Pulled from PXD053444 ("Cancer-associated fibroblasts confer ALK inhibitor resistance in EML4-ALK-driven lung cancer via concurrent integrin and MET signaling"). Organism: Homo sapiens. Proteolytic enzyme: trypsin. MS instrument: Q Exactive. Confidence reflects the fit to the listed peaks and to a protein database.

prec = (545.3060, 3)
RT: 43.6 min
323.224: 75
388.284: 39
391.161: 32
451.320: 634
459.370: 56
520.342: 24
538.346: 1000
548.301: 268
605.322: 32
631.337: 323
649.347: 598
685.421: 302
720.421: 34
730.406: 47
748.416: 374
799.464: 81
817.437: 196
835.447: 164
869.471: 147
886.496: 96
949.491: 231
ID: (+304.21)-QDTVSNFSK(+304.21) [high, 99%]
Theoretical neutral mass: 1632.8968 Da | Mass error: -0.4 ppm | Intensity explained: 74% | Backbone bonds with an ion: 6 of 8 | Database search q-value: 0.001 | Source protein: Carnitine O-acetyltransferase (CRAT, P43155) | Precursor neutral mass: 1632.896 Da | Order not fixed by the main ion series: Q1-D2, F7-S8
Assigned peaks:
- 451.320: y1
- 520.342: y2-H2O
- 548.301: b2
- 631.337: b3-H2O
- 649.347: b3
- 685.421: y3
- 720.421: a4
- 730.406: b4-H2O
- 748.416: b4
- 799.464: y4
- 817.437: b5-H2O
- 835.447: b5
- 869.471: y5-NH3
- 886.496: y5
- 949.491: b6